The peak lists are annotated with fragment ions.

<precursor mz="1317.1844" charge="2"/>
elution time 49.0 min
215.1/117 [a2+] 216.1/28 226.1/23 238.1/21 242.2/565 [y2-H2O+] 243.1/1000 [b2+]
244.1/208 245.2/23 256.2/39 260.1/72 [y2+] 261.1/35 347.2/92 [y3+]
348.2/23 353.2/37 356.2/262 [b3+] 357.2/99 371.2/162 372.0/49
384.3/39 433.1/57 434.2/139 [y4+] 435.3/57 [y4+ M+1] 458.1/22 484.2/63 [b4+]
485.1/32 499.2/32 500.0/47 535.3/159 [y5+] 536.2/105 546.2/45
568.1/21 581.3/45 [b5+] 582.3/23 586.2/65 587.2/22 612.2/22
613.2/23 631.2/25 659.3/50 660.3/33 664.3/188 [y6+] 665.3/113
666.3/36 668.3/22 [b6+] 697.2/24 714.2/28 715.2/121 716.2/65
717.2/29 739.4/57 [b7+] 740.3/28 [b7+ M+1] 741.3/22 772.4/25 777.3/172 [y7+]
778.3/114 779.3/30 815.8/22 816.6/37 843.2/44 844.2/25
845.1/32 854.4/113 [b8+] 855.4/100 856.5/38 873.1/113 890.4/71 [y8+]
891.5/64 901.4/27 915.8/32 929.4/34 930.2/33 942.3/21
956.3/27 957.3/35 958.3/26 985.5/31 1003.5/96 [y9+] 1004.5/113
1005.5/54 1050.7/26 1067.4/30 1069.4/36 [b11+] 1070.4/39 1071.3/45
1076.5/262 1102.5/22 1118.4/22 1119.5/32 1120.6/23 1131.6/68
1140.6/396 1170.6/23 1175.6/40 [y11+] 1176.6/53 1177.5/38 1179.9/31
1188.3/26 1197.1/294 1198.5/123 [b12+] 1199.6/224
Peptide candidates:
  LEIKPSADSGAEPYGDLIIETSSLK (0.99)
Molecular formula: C116H189N27O42; Calculated monoisotopic mass: 2632.3483 Da; Share of listed intensity explained: 43%; Bond coverage: 18 of 24; Species: Bacillus subtilis; Measured neutral mass: 2632.354 Da

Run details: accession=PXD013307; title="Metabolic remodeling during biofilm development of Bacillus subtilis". Taxon: Bacillus subtilis subsp. subtilis NCIB 3610 = ATCC 6051 = DSM 10. The protease here was trypsin. Fragmentation was done with HCD. Low-resolution MS/MS; allow 0.5 m/z on fragment masses.